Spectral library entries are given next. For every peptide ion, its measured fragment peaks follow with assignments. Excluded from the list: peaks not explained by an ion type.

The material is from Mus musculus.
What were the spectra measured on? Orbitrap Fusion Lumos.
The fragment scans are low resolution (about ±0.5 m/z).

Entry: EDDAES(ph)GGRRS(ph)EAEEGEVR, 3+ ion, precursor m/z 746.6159
175.08 / 559 = y1
274.18 / 999 = y2
342.09 / 291 = b3-18
460.24 / 297 = y4
589.39 / 281 = y5
728.30 / 288 = y12^2+
789.33 / 388 = y7
790.47 / 238 = y7 M+1
Match probability: 99%

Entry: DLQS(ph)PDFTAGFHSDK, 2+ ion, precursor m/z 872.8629
129.20 / 645 = y1-18
147.11 / 413 = y1
201.10 / 999 = a2
244.12 / 259 = y2-18
349.15 / 381 = y3
426.24 / 247 = b4-98
468.23 / 339 = y4-18
486.29 / 399 = y4
690.37 / 314 = y6
761.37 / 316 = y7
862.45 / 313 = y8
1009.51 / 267 = y9
1124.49 / 232 = y10
Match probability: 99%